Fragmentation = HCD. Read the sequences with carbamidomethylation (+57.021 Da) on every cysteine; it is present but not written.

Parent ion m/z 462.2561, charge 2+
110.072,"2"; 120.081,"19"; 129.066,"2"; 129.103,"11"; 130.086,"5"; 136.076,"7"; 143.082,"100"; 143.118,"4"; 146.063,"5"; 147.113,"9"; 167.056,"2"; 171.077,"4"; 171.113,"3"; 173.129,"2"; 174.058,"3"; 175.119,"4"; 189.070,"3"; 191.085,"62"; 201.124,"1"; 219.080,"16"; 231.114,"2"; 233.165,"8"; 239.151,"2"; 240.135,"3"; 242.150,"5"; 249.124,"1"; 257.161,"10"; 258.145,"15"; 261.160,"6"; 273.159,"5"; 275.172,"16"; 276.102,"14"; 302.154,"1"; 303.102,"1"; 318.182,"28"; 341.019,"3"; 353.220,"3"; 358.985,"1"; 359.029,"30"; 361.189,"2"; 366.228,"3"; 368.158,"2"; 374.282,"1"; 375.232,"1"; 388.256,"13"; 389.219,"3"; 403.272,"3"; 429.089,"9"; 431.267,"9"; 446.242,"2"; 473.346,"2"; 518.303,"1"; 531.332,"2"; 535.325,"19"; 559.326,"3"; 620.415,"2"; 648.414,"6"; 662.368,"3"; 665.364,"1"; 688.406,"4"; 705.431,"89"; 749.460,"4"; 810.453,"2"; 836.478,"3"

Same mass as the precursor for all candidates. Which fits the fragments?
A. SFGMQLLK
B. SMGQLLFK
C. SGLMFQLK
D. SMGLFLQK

SMGLFLQK, option D. Count the b and y ions that match: 2 for A, 7 for B, 5 for C and 10 for D.

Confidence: 99%
Fragment assignments: 705.431: y6; 191.085: a2; 318.182: int(GLF); 535.325: y4; 120.081: F immonium; 219.080: b2; 275.172: y2; 258.145: y2-NH3; 276.102: b3; 388.256: y3; 129.103: y1-H2O; 257.161: y2-H2O; 431.267: int(GLFL); 147.113: y1; 233.165: int(LF-CO); 261.160: int(LF); 648.414: y5; 242.150: int(LQ); 130.086: y1-NH3; 688.406: y6-NH3; 143.118: int(GL-CO); 353.220: y6++; 171.113: int(GL); 836.478: y7; 389.219: int(FLQ); 189.070: int(MG); 302.154: int(MGL); 518.303: y4-NH3